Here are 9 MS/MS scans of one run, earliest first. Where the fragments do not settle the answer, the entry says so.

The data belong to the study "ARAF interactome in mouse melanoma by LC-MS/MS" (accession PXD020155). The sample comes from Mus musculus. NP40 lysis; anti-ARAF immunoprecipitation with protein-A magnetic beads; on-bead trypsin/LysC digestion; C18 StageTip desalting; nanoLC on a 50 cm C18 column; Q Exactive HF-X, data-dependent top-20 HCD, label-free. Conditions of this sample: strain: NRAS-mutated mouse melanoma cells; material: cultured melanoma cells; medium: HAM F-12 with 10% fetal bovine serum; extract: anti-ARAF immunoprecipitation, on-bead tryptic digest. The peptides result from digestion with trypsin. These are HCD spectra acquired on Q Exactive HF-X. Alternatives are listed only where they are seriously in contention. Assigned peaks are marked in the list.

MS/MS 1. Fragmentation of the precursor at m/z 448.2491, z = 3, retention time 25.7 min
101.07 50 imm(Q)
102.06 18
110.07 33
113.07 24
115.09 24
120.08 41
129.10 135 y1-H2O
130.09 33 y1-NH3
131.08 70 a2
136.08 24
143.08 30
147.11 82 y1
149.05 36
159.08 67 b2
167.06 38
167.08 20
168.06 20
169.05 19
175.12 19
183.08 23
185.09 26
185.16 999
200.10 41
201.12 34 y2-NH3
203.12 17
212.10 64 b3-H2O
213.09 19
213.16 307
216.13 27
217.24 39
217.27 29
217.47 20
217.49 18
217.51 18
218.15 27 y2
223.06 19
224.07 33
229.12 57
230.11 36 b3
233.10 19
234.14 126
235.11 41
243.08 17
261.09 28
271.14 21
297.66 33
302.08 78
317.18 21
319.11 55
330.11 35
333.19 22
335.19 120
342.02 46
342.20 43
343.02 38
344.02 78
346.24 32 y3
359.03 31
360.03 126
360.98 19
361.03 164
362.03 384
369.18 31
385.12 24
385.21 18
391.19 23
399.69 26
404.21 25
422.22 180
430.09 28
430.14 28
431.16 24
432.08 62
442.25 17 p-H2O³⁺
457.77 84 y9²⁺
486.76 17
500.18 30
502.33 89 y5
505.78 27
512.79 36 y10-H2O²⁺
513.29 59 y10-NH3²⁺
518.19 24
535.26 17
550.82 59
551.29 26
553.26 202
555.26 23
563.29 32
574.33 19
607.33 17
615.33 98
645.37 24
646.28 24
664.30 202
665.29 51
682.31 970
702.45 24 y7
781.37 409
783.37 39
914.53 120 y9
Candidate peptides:
* ASAAQPDSIGVKAK, probability 90%
Modifications: none
Molecular formula: C57H99N17O20
Precursor mass error: +0.2 ppm
Matched intensity: 14%
Bond coverage: 8 of 13
Likely interfering peptide: IVEMSTSK, charge 2, m/z 447.73; its peaks: b2 213.16, y2 234.14, y3 335.19, b3 342.20, y4 422.22, y5 553.26, y6 682.31, y7 781.37

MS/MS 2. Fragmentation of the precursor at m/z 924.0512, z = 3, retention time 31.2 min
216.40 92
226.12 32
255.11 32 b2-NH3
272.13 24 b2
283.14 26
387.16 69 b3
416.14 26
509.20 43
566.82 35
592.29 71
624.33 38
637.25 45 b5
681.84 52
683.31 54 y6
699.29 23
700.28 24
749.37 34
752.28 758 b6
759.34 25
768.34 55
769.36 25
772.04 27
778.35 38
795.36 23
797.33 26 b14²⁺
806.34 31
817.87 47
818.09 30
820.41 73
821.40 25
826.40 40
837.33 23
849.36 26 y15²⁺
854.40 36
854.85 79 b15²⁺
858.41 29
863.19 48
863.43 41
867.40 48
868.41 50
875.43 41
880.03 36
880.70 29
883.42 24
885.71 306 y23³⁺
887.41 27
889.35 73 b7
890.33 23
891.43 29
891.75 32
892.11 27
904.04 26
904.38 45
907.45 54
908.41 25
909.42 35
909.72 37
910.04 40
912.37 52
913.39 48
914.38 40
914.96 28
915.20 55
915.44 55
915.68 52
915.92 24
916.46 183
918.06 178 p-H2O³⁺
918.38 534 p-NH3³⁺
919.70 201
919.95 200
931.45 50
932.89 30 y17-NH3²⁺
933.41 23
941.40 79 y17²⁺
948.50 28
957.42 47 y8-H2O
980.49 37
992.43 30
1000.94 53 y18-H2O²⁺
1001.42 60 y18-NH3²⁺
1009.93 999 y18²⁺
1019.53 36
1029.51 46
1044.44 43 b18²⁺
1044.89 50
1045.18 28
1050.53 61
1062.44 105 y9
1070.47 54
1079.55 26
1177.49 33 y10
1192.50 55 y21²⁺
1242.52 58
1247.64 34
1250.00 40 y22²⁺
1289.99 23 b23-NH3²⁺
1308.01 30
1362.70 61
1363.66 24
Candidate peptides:
* DRDYSDHPSGGSYRDSYESYGNSR, probability 90%
Modifications: none
Molecular formula: C114H160N36O46
Precursor mass error: +1.1 ppm
Matched intensity: 53%
Bond coverage: 10 of 23

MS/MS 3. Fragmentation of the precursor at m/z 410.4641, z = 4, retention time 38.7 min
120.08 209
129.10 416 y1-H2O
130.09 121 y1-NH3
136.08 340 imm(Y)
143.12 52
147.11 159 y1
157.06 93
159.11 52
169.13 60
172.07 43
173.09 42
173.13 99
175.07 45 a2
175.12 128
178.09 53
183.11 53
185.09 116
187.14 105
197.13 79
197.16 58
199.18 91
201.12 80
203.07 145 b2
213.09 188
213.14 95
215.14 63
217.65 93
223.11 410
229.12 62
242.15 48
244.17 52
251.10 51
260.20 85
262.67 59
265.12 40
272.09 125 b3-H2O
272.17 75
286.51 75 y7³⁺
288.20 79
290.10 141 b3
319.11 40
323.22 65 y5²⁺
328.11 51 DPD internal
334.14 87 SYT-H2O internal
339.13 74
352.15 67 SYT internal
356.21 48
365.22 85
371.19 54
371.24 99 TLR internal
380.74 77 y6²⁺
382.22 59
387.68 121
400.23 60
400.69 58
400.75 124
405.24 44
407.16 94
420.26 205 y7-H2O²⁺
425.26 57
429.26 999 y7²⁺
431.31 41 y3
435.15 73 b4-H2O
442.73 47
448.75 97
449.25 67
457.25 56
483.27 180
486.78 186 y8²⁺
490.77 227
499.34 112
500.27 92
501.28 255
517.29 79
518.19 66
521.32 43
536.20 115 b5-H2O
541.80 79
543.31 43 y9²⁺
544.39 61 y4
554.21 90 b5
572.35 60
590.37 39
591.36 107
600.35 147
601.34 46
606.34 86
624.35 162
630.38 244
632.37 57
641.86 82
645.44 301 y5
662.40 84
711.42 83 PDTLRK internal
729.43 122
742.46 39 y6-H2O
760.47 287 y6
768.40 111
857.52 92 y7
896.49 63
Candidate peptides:
* SDSYTLDPDTLRKK, probability 99%
Modifications: none
Molecular formula: C70H115N19O26
Precursor mass error: +0.7 ppm
Matched intensity: 41%
Bond coverage: 10 of 13
Likely interfering peptide: RAATTVLQELK, charge 3, m/z 410.58; its peaks: y2 260.20, b4 400.23, b5 501.28, b6 600.35, y5 630.38

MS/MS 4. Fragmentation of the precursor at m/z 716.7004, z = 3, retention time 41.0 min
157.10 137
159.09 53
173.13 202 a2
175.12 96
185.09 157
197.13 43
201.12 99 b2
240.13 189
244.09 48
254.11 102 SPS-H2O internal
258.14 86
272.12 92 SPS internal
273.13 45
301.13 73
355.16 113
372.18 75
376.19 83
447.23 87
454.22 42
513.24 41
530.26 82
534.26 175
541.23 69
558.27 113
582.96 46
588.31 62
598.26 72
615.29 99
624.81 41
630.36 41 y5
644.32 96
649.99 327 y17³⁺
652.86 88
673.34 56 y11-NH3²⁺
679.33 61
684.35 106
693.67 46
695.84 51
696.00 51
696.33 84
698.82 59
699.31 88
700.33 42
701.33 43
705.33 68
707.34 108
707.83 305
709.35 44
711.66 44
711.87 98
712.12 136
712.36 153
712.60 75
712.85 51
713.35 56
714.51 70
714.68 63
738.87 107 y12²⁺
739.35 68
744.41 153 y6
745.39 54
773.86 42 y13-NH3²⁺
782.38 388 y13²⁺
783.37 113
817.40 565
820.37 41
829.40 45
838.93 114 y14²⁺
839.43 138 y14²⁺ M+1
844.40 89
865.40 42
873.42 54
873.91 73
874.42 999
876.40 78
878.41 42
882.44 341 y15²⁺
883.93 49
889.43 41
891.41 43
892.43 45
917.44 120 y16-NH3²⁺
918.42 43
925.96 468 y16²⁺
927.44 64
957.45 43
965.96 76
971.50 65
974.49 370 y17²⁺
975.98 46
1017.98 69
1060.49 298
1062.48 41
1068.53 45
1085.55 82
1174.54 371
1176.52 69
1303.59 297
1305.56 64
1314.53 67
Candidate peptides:
* ISPSSLSNNYNNINNRNVK, probability 90%
Modifications: none
Molecular formula: C89H146N30O32
Precursor mass error: +3.5 ppm
Matched intensity: 27%
Bond coverage: 8 of 18
Likely interfering peptide: KENWGPWSAGGSR, charge 2, m/z 716.34; its peaks: y1 175.12, b2 258.14, y6 534.26, b4 558.27, b5 615.29, y8 817.40, y9 874.42, y10 1060.49, y11 1174.54, y12 1303.59

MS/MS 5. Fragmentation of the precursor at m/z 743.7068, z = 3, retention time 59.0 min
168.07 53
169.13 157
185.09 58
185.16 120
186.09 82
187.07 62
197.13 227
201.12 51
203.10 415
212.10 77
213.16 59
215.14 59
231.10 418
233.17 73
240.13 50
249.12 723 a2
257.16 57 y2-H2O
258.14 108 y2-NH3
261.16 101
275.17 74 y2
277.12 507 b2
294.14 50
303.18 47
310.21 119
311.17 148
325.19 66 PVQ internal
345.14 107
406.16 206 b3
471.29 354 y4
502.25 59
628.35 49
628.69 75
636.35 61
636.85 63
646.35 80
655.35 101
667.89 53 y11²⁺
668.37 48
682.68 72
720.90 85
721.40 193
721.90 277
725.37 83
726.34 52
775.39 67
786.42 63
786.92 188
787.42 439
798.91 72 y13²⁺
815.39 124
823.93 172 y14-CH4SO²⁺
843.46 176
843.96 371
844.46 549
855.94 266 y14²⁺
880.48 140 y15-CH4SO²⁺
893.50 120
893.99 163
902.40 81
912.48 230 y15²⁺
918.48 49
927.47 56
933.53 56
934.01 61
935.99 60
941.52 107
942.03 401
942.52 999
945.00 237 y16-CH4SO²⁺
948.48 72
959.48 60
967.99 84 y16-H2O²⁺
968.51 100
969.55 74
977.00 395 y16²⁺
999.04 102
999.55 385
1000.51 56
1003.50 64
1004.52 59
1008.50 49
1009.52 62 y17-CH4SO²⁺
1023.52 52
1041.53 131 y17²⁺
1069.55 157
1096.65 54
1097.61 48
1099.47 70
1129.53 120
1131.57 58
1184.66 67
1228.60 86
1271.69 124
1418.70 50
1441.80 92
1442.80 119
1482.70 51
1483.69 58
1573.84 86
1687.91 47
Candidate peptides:
* FEELNM[+15.9949]DLFRSTMKPVQK, probability 70%
* FEELNMDLFRSTM[+15.9949]KPVQK, probability 20%
The site of the modification is ambiguous.

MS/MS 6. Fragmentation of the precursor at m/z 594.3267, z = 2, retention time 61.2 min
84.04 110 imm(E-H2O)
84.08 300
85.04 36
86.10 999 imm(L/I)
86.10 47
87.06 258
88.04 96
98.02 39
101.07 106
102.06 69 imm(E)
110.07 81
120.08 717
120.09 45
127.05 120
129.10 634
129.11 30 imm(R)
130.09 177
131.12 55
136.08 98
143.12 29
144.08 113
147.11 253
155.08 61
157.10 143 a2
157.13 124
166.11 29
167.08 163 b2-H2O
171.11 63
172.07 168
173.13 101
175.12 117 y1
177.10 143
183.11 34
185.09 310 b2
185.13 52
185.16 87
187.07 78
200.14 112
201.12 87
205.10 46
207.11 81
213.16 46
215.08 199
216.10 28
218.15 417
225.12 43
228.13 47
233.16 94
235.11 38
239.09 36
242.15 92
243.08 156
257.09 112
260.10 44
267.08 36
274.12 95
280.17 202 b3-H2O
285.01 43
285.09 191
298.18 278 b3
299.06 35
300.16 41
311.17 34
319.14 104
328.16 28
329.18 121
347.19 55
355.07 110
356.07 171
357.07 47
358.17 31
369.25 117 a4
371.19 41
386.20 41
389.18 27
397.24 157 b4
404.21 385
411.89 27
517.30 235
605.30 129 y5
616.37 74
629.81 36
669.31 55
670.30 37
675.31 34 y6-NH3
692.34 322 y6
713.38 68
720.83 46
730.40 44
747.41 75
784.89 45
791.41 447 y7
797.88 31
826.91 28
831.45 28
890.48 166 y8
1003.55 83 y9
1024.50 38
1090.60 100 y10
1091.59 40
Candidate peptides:
* PSLVVSGIMER, probability 99%
Modifications: none
Molecular formula: C51H90N14O16S
Precursor mass error: +0.7 ppm
Matched intensity: 32%
Bond coverage: 7 of 10

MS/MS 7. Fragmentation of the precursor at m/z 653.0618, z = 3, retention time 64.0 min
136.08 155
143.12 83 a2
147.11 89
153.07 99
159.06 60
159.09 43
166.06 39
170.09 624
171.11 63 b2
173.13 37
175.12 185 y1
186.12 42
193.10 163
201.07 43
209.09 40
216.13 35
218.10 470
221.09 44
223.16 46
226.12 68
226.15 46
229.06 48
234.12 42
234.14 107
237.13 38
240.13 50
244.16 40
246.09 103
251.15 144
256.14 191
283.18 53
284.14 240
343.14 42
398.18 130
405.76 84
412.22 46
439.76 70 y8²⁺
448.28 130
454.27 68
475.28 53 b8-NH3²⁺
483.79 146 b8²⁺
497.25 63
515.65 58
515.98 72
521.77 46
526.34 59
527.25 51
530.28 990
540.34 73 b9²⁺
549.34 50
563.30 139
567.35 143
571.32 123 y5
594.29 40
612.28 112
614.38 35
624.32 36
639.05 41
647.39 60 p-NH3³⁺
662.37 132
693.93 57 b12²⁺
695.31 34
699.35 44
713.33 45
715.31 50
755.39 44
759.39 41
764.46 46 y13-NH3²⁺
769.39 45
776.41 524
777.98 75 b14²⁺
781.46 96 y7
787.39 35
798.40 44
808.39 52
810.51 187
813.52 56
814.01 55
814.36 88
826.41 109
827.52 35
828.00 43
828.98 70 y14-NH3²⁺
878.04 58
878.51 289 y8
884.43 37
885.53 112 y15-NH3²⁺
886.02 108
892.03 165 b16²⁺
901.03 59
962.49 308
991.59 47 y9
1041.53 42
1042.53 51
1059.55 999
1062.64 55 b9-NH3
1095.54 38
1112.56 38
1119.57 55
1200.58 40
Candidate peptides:
* AVLEQLRRLPPLPAVER, probability 99%
Modifications: none
Molecular formula: C88H153N27O23
Precursor mass error: +0.2 ppm
Matched intensity: 17%
Bond coverage: 7 of 16
Likely interfering peptide: NMPWNVDTLSK, charge 2, m/z 652.82; its peaks: y1 147.11, y2 234.14, b2 246.09, b3 343.14, y4 448.28, y5 563.30, y6 662.37, y7 776.41, y8 962.49, y9 1059.55

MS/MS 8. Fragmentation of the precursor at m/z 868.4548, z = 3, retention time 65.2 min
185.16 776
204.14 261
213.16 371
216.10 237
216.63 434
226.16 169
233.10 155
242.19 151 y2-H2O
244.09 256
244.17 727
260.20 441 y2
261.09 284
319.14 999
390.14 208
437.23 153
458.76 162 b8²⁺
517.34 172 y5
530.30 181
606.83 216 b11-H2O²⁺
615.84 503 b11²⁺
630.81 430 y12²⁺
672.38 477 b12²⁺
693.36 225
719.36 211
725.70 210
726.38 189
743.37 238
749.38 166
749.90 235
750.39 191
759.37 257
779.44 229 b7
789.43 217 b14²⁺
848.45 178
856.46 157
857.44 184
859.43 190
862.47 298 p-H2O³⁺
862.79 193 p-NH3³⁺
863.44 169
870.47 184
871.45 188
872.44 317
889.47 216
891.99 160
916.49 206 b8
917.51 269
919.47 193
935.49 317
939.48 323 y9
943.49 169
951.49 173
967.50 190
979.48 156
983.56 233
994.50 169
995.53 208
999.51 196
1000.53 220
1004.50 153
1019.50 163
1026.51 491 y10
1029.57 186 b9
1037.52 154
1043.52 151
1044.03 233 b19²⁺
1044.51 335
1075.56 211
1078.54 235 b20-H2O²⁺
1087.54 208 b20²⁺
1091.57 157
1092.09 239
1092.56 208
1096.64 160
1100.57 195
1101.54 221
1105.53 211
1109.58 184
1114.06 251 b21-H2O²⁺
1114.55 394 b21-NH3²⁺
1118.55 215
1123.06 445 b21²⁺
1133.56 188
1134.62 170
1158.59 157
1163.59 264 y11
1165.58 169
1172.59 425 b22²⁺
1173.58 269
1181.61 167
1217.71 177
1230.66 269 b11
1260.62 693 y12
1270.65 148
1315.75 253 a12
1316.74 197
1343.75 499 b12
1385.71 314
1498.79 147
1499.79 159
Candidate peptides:
* [-17.0265]-QELGRVIHLSNLPHSGYSDSAVLK, probability 99%
Modifications: cyclisation to pyroglutamate on the N-terminus
Molecular formula: C115H183N33O36
Precursor mass error: -3.0 ppm
Matched intensity: 35%
Bond coverage: 12 of 23

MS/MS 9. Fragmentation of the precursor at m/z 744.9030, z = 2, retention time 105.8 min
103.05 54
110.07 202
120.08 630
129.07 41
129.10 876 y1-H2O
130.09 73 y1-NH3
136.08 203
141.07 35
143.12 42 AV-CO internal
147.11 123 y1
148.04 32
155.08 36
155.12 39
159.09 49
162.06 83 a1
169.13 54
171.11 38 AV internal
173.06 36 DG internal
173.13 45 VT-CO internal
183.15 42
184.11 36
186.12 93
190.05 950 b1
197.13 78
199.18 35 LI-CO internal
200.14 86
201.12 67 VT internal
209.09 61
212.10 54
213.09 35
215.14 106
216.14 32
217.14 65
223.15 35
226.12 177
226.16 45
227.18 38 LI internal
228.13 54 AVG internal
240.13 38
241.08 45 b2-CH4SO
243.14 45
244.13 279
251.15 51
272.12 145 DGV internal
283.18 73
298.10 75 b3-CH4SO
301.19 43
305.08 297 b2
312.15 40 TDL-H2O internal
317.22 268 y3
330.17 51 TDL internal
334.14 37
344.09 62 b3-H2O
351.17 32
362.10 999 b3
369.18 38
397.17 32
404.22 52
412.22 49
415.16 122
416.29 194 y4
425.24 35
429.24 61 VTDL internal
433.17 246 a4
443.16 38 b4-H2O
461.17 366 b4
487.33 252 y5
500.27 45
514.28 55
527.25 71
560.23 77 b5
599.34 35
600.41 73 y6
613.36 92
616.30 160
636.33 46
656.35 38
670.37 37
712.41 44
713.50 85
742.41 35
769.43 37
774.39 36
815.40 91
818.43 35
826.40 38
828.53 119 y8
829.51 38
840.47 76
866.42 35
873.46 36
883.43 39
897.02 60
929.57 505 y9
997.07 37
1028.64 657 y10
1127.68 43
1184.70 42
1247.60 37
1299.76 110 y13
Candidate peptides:
* [+42.0106]-M[+15.9949]DGVVTDLIAVGLK, probability 99%
Modifications: acetylation on the N-terminus and oxidation on M1
Molecular formula: C65H113N15O22S
Precursor mass error: +0.6 ppm
Matched intensity: 60%
Bond coverage: 11 of 13